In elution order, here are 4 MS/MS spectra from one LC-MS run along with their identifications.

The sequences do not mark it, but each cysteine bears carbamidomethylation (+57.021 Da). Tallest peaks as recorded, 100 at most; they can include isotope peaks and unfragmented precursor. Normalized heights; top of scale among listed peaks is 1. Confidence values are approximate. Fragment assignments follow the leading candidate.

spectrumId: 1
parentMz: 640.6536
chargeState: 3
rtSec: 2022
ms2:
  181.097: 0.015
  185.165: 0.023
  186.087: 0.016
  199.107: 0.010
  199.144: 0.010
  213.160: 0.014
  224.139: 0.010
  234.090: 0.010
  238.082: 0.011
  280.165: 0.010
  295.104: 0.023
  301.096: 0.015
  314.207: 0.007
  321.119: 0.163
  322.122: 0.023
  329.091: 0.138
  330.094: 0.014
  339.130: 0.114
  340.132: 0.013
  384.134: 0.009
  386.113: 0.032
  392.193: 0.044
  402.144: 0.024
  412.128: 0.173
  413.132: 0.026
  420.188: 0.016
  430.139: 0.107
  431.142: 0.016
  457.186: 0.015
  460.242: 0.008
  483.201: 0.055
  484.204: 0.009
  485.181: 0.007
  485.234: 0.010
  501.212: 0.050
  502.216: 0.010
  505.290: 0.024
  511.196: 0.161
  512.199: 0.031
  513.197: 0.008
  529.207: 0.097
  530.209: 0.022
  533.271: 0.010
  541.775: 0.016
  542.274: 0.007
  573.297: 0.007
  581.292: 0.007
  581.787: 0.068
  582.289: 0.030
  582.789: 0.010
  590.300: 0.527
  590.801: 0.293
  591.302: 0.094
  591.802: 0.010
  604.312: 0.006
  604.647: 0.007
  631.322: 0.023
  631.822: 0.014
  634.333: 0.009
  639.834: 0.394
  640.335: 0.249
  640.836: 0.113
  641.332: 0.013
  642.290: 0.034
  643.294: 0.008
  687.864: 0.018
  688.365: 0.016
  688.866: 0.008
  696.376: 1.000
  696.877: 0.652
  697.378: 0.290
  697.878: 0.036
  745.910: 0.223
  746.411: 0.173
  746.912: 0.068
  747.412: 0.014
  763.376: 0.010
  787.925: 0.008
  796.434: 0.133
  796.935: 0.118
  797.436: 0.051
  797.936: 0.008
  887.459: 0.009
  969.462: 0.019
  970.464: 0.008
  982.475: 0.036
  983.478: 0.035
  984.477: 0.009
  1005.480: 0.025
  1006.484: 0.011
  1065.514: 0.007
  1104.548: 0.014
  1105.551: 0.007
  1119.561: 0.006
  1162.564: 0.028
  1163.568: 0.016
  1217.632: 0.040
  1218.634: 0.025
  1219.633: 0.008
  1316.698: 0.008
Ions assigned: 505.290 -> y4, 634.333 -> y5 +E, 763.376 -> y6 +E, 460.242 -> y7^2 +R, 541.775 -> y8^2 +Y, 590.300 -> y9^2 +P, 696.376 -> y11^2 +IV, 745.910 -> y12^2 +V, 796.434 -> y13^2 +T, 329.091 -> b3 +[Gln->pyro-Glu]-QGC, 430.139 -> b4 +T, 529.207 -> b5 +V, 642.290 -> b6 +I, 1065.514 -> y8-NH3, 1162.564 -> y9-NH3, 581.292 -> y9-H2O^2, 581.787 -> y9-NH3^2, 631.322 -> y10-NH3^2, 687.864 -> y11-NH3^2, 787.925 -> y13-NH3^2, 412.128 -> b4-H2O, 511.196 -> b5-H2O, 301.096 -> a3, 402.144 -> a4, 501.212 -> a5, 185.165 -> int. VI-CO, 213.160 -> int. VI, 314.207 -> int. TVI, 330.094 -> b3 M+1, 413.132 -> b4-H2O M+1, 431.142 -> b4 M+1, 502.216 -> a5 M+1, 512.199 -> b5-H2O M+1, 530.209 -> b5 M+1, 542.274 -> y8^2 M+1, 582.289 -> y9-NH3^2 M+1, 582.789 -> y9-NH3^2 M+2, 590.801 -> y9^2 M+1, 591.302 -> y9^2 M+2, 591.802 -> y9^2 M+3, 631.822 -> y10-NH3^2 M+1, 643.294 -> b6 M+1, 688.365 -> y11-NH3^2 M+1, 688.866 -> y11-NH3^2 M+2, 696.877 -> y11^2 M+1, 697.378 -> y11^2 M+2, 697.878 -> y11^2 M+3, 746.411 -> y12^2 M+1, 746.912 -> y12^2 M+2, 747.412 -> y12^2 M+3, 796.935 -> y13^2 M+1, 797.436 -> y13^2 M+2, 797.936 -> y13^2 M+3, 1163.568 -> y9-NH3 M+1
Proposed peptides:
1. [Gln->pyro-Glu]-QGCTVIVPYREEMAKR, 90%
Precursor mass error: -0.2 ppm
Matched intensity: 75%
Protein's organism: Chaetomium thermophilum
Neutral mass: 1918.939 Da

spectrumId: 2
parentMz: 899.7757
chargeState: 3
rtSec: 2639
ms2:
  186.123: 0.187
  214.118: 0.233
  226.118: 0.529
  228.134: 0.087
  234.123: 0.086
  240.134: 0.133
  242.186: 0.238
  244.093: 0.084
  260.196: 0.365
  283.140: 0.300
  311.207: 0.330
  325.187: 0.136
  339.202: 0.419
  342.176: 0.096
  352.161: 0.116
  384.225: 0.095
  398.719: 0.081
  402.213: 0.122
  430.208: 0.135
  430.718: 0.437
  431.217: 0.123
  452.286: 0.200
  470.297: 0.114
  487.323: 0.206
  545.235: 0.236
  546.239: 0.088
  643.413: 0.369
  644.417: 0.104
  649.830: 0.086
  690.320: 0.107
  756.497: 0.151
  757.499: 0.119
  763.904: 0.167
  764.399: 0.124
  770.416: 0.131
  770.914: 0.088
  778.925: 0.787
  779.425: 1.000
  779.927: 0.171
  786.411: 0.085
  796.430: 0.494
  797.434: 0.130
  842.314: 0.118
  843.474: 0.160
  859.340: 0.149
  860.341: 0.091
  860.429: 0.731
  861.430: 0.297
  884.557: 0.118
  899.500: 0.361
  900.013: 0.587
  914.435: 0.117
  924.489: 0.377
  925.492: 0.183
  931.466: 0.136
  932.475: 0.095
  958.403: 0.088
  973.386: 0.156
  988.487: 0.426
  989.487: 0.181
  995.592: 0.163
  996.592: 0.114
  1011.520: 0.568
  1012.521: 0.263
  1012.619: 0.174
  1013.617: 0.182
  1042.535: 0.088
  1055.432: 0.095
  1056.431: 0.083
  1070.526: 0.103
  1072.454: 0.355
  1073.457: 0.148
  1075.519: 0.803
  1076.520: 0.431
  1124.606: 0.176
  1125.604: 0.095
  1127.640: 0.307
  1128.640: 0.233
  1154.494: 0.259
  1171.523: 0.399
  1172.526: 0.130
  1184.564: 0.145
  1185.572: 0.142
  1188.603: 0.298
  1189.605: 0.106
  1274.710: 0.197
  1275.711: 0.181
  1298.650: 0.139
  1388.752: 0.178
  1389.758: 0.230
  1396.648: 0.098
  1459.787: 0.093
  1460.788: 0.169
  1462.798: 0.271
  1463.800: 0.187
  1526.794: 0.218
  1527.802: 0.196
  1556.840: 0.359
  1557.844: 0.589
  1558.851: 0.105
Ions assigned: 860.429 -> y7, 430.718 -> y7^2, 931.466 -> y8 +A, 988.487 -> y9 +G, 1075.519 -> y10 +S, 1188.603 -> y11 +I, 1526.794 -> y15, 763.904 -> y15^2, 214.118 -> b2 +NV, 342.176 -> b3 +Q, 859.340 -> b8, 973.386 -> b9 +N, 1072.454 -> b10 +V, 1171.523 -> b11 +V, 796.430 -> y7-CH4SO, 398.719 -> y7-CH4SO^2, 914.435 -> y8-NH3, 924.489 -> y9-CH4SO, 1011.520 -> y10-CH4SO, 1124.606 -> y11-CH4SO, 1462.798 -> y15-CH4SO, 842.314 -> b8-NH3, 1055.432 -> b10-NH3, 1154.494 -> b11-NH3, 186.123 -> a2, 226.118 -> int. PAG, 325.187 -> int. VPAG, 339.202 -> int. PAGL, 452.286 -> int. PAGLI, 431.217 -> y7^2 M+1, 764.399 -> y15^2 M+1, 797.434 -> y7-CH4SO M+1, 860.341 -> b8 M+1, 861.430 -> y7 M+1, 925.492 -> y9-CH4SO M+1, 932.475 -> y8 M+1, 989.487 -> y9 M+1, 1012.521 -> y10-CH4SO M+1, 1056.431 -> b10-NH3 M+1, 1073.457 -> b10 M+1, 1076.520 -> y10 M+1, 1125.604 -> y11-CH4SO M+1, 1172.526 -> b11 M+1, 1189.605 -> y11 M+1, 1463.800 -> y15-CH4SO M+1, 1527.802 -> y15 M+1
Proposed peptides:
1. NVQDGSEENVVPAGLISGAPM[Oxidation]ELQAR, 99%
Precursor mass error: -0.8 ppm
Matched intensity: 51%
Protein's organism: Chaetomium thermophilum
Neutral mass: 2696.305 Da

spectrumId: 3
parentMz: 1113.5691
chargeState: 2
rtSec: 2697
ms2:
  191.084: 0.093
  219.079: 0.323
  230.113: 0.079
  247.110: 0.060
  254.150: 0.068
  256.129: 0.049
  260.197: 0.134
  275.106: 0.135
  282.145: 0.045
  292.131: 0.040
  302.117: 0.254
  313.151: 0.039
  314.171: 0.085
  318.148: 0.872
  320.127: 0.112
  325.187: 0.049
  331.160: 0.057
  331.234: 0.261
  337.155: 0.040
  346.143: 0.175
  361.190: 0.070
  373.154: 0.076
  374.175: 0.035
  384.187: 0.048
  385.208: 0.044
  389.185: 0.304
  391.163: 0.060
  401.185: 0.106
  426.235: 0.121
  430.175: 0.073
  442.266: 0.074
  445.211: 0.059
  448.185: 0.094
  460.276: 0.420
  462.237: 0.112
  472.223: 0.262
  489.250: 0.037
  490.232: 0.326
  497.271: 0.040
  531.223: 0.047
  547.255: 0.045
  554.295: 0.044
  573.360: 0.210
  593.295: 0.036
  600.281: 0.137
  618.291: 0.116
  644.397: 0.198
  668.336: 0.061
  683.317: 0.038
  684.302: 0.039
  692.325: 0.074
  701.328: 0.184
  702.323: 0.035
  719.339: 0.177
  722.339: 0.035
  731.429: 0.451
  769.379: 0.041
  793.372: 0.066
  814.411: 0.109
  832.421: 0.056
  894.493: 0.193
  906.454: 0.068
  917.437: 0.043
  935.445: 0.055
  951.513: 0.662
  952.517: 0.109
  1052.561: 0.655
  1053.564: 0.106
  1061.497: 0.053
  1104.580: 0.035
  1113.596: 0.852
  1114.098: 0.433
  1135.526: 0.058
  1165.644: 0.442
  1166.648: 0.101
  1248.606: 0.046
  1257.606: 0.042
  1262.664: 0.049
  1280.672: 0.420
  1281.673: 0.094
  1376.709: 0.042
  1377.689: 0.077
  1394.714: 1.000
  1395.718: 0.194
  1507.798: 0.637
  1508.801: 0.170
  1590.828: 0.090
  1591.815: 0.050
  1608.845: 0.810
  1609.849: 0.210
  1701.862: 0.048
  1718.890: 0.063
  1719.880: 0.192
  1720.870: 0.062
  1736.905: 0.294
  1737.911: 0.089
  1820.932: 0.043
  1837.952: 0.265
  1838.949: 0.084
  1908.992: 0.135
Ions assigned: 260.197 -> y2 +IK, 331.234 -> y3 +A, 460.276 -> y4 +E, 573.360 -> y5 +I, 644.397 -> y6 +A, 731.429 -> y7 +S, 894.493 -> y8 +Y, 951.513 -> y9 +G, 1052.561 -> y10 +T, 1165.644 -> y11 +L, 1280.672 -> y12 +D, 1394.714 -> y13 +N, 1507.798 -> y14 +L, 1608.845 -> y15 +T, 1736.905 -> y16 +Q, 1837.952 -> y17 +T, 1908.992 -> y18 +A, 318.148 -> b3 +AVM[Oxidation], 389.185 -> b4 +A, 490.232 -> b5 +T, 618.291 -> b6 +Q, 719.339 -> b7 +T, 832.421 -> b8 +L, 1061.497 -> b10 +ND, 442.266 -> y4-H2O, 1262.664 -> y12-H2O, 1376.709 -> y13-H2O, 1377.689 -> y13-NH3, 1590.828 -> y15-H2O, 1718.890 -> y16-H2O, 1719.880 -> y16-NH3, 1820.932 -> y17-NH3, 254.150 -> b3-CH4SO, 325.187 -> b4-CH4SO, 426.235 -> b5-CH4SO, 472.223 -> b5-H2O, 554.295 -> b6-CH4SO, 600.281 -> b6-H2O, 701.328 -> b7-H2O, 814.411 -> b8-H2O, 1257.606 -> b12-H2O, 361.190 -> a4, 462.237 -> a5, 191.084 -> int. M[Oxidation]A-CO, 219.079 -> int. M[Oxidation]A, 230.113 -> int. TQ, 247.110 -> int. VM[Oxidation], 302.117 -> int. M[Oxidation]AT-H2O, 313.151 -> int. TQT-H2O, 314.171 -> int. AIE, 320.127 -> int. M[Oxidation]AT, 331.160 -> int. TQT, 385.208 -> int. AIEA, 448.185 -> int. M[Oxidation]ATQ, 952.517 -> y9 M+1, 1053.564 -> y10 M+1, 1166.648 -> y11 M+1, 1281.673 -> y12 M+1, 1395.718 -> y13 M+1, 1508.801 -> y14 M+1, 1609.849 -> y15 M+1, 1720.870 -> y16-NH3 M+1, 1737.911 -> y16 M+1, 1838.949 -> y17 M+1
Proposed peptides:
1. AVM[Oxidation]ATQTLNDLTGYSAIEAIK, 99%
Precursor mass error: -0.6 ppm
Matched intensity: 81%
Protein's organism: Chaetomium thermophilum
Neutral mass: 2225.124 Da

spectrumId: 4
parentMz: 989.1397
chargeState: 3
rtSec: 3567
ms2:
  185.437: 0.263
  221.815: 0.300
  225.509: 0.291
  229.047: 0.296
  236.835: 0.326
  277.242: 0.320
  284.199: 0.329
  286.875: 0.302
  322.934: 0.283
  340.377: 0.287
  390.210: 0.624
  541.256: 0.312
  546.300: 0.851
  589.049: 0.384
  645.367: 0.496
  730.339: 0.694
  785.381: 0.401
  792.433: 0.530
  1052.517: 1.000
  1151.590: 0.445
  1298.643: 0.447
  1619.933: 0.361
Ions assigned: 390.210 -> y4, 546.300 -> y6 +GV, 645.367 -> y7 +V, 792.433 -> y8 +F, 1052.517 -> y10 +EM, 1151.590 -> y11 +V, 1298.643 -> y12 +F, 730.339 -> b8
Proposed peptides:
1. ATAGESNVPFFSVSGSEFVEMFVGVGASR, 90%
Precursor mass error: +0.3 ppm
Matched intensity: 53%
Protein's organism: Chaetomium thermophilum
Neutral mass: 2964.397 Da

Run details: The sample was sourced from Thermochaetoides thermophila. The sample: material: purified mitochondrial complex I. The sample was digested using trypsin. Peptides were fragmented with HCD and the spectra were recorded on Orbitrap Fusion Lumos.